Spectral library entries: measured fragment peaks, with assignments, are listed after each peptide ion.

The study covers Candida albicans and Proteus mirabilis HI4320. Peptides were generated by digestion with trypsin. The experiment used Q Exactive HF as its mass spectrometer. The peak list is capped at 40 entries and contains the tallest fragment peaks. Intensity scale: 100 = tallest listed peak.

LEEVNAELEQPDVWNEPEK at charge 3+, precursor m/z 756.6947
120.081 27
129.066 18
129.102 24 y1-18
130.086 16 y1-17
147.112 34 y1
159.091 31 immonium W
175.119 22
183.113 17
185.091 17 int. PD-28
186.087 32 int. NA
209.128 16
213.087 60 int. PD
215.139 56 a2
216.780 18
227.102 31 int. EP
229.119 15 int. EV
240.096 17
243.134 78 b2
276.155 14 y2
301.128 14 int. WN
302.831 18
312.156 36 int. PDV
315.129 20 int. NAE
325.151 14
333.186 25
372.176 38 b3
373.209 100 y3
428.214 14 int. NAEL
446.271 17
484.240 33 y4-18
502.251 15 y4
525.228 15
616.293 31 y5
656.326 16 b6
741.319 26 int. PDVWNE
785.363 19 b7
802.369 53 y6
901.437 32 y7
1016.468 18 y8
1113.511 59 y9
Assignment confidence: very strong

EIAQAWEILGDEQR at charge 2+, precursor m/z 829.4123
120.081 44
129.103 25
136.076 41
143.118 19
155.118 18
159.091 33 immonium W
174.834 20
175.119 33 y1
177.898 19
200.103 63 int. AQ
200.140 44
215.139 100 a2
218.725 31
230.129 22
243.135 28 b2
251.150 24
263.106 48
282.098 21
296.161 28 b3-18
302.838 21
303.178 68 y2
313.189 29 int. IAQ
414.214 26 y3-18
424.220 25 b4-18
432.221 67 y3
518.252 22
547.253 25 y4
604.272 63 y5
641.358 23
679.941 22
717.354 68 y6
959.475 61 y8
1128.502 21
1145.546 53 y9
1146.569 48
1216.588 41 y10
1217.607 30
Assignment confidence: very strong